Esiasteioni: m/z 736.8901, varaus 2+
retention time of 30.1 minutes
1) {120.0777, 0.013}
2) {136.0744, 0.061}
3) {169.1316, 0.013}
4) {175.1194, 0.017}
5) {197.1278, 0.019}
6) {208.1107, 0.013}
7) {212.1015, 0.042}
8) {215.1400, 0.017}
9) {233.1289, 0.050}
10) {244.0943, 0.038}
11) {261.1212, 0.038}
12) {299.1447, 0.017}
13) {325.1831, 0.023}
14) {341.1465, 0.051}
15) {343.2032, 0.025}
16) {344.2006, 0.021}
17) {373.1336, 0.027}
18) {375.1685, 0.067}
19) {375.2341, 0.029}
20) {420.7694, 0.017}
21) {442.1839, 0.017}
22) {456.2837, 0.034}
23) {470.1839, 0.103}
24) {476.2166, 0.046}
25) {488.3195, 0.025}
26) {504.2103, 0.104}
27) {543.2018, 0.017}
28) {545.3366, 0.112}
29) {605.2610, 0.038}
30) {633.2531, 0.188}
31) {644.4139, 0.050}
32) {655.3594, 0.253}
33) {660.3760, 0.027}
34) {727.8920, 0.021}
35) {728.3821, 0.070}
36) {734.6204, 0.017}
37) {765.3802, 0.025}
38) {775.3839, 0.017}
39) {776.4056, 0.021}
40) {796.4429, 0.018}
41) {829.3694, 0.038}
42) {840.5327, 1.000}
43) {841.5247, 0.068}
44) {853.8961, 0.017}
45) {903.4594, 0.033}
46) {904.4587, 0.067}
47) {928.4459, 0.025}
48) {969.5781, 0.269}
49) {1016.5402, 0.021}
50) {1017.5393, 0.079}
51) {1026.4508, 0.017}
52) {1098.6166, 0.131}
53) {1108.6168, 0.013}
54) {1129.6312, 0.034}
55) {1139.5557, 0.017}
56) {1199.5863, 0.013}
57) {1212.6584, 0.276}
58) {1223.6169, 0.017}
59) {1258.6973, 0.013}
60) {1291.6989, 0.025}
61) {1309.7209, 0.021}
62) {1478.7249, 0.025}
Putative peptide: YPNEEPVVGITVR - 99%
Modifications: none | Chemical formula: C66H105N17O21 | Theoretical neutral mass: 1471.7671 Da | Error: -1.0 ppm | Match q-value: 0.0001 | Measured neutral mass: 1471.766 Da
Annotation: 136.07 is imm(Y), 175.12 is y(1), 197.13 is PV internal, 212.10 is PN internal, 215.14 is IT internal, 233.13 is a(2), 244.09 is NE internal, 261.12 is b(2), 341.15 is PNE internal, 373.13 is NEE internal, 375.17 is b(3), 375.23 is y(3), 420.77 is y(8)^2+, 476.22 is a(4), 488.32 is y(4), 504.21 is b(4), 545.34 is y(5), 605.26 is a(5), 633.25 is b(5), 644.41 is y(6), 655.36 is y(12)^2+, 727.89 is p-H2O^2+, 728.38 is p-NH3^2+, 829.37 is b(7), 840.53 is y(8), 928.45 is b(8), 969.58 is y(9), 1098.62 is y(10), 1199.59 is b(11), 1212.66 is y(11), 1291.70 is y(12)-H2O, 1309.72 is y(12)

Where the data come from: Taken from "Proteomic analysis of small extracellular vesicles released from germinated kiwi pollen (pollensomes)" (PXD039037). The origin of the sample is Actinidia chinensis. Sample details: material: extracellular vesicles from pollen; treatment: germinated pollen; medium: germination medium (10% sucrose, boric acid, calcium nitrate). The enzyme used for digestion was trypsin. Note that the instrument was TripleTOF 6600.